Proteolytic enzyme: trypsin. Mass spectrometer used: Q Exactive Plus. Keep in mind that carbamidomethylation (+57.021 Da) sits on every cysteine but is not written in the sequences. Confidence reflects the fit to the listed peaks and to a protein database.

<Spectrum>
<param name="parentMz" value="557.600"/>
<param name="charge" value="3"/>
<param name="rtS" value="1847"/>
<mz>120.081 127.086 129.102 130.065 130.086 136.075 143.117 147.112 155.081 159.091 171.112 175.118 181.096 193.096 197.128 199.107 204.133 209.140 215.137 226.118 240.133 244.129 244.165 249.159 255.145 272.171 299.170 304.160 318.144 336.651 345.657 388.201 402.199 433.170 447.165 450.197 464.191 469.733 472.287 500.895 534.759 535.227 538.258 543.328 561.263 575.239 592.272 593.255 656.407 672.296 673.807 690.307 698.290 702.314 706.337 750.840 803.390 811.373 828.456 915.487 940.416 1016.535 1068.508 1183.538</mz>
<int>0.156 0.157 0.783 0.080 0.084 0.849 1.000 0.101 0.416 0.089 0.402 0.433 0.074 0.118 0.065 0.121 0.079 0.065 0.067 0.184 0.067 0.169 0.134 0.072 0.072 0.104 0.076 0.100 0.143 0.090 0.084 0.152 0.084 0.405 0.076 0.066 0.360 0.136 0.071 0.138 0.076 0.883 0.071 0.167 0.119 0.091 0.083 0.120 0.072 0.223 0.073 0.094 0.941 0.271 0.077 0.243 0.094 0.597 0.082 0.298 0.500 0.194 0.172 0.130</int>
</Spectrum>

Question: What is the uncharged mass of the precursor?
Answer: 1669.778 Da. Working: subtract the proton mass 1.00728 from the m/z, then multiply by 3.

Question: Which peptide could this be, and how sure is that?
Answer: AVPGYDKELYACER (confidence 99%)

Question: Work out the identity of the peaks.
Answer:
175.118  y1
304.160  y2
464.191  y3
535.227  y4
698.290  y5
811.373  y6
940.416  y7
1068.508  y8
534.759  y8++
1183.538  y9
592.272  y9++
673.807  y10++
702.314  y11++
750.840  y12++
500.895  y12+++
171.112  b2
447.165  y3-NH3
143.117  a2
127.086  int PG-CO
155.081  int PG
197.128  int VP
244.129  int DK
318.144  int PGY
433.170  int PGYD
561.263  int PGYDK
690.307  int PGYDKE
136.075  imm Y